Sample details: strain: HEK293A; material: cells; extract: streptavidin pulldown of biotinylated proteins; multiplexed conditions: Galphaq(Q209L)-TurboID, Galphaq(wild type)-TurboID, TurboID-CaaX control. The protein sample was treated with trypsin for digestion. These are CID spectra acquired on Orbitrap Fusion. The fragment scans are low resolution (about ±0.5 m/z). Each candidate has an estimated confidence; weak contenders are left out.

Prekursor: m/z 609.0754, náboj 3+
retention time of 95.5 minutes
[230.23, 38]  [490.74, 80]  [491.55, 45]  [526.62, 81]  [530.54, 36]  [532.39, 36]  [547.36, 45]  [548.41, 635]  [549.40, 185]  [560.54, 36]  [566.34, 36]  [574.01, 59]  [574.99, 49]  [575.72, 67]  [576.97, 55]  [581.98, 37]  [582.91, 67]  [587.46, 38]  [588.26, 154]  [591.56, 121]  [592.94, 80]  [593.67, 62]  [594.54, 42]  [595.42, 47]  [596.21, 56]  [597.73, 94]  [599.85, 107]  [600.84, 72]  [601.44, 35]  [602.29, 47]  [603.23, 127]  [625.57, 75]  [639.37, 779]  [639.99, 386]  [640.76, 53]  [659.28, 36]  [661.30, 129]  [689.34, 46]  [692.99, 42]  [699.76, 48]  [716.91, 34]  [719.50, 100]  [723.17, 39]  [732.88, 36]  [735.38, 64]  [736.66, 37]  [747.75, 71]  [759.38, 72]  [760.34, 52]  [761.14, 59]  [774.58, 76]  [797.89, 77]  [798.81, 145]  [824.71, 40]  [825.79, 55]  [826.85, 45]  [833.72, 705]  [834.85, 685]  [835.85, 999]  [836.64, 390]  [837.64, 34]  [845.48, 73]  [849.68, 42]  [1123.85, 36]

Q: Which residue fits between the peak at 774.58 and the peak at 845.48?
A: The gap amounts to 70.90; the matching residue is alanine (A) at residue mass 71.04.

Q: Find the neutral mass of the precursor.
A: 1824.204 Da, which is the difference m/z − 1.00728 multiplied by 3.

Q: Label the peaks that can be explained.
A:
ion	m/z
y(3)^2	490.74
y(4)^2	526.62
y(5)^2	582.91
b(4)	661.30
b(5)	774.58
b(6)	845.48
y(2) or b(3)	548.41
y(6)^2 or b(7)^2	639.37
precursor-H2O^3	603.23

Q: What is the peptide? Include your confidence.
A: (tmtpro)-GSVLLAK(tmtpro)PK(tmtpro)
Certainty: 99%

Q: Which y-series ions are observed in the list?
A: y3, y4 and y5.